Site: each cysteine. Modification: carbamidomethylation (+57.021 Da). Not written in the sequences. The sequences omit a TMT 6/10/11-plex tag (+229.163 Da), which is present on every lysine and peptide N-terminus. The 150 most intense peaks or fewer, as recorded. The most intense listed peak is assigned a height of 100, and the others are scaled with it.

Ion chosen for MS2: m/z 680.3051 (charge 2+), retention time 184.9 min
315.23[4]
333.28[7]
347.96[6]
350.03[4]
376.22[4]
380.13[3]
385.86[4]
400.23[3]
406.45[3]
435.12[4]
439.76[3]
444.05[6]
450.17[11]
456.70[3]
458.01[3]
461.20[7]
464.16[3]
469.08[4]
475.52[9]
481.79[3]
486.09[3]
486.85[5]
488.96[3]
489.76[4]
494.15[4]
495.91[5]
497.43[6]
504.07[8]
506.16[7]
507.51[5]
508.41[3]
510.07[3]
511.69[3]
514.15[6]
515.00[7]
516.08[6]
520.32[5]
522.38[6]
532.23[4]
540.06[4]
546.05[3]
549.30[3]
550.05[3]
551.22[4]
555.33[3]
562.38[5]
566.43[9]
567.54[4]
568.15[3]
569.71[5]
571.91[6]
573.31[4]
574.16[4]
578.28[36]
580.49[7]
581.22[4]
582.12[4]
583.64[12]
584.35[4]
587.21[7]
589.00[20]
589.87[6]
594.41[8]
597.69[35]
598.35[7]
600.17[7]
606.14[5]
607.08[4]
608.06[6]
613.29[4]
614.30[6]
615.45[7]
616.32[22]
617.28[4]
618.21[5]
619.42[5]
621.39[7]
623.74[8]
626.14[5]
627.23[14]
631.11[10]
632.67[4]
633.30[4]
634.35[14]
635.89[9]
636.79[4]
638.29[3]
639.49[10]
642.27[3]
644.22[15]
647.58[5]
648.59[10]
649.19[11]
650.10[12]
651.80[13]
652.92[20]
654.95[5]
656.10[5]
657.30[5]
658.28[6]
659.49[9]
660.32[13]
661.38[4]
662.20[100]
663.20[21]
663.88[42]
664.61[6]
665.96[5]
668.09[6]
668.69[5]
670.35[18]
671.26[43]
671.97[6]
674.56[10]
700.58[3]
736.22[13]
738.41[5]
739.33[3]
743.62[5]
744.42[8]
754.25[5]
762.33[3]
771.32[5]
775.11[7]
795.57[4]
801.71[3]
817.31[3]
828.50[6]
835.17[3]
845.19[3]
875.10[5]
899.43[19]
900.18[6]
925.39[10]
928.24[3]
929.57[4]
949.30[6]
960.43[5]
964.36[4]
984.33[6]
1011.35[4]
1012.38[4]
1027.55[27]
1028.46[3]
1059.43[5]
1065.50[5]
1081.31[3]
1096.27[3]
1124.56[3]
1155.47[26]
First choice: DDEFYQQW, probability 0.80
Neutral mass: 1358.596 Da
Assigned peaks: 461.20 y3, 771.32 y5, 589.00 b3, 736.22 b4, 899.43 b5, 1027.55 b6, 1155.47 b7, 671.26 precursor-H2O 2+, 589.87 b3 13C, 1028.46 b6 13C

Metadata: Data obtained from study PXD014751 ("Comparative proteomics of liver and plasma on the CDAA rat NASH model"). The biological source of the sample is Rattus norvegicus. Recorded for this sample: strain: Han Wistar (RjHan:WI); time: 12 weeks on diet; diet: CDAA and CSAA animals mixed in one TMT plex. Protein cleavage by trypsin. Acquired on Orbitrap Fusion Lumos with CID. Fragment m/z values are accurate only to about 0.5.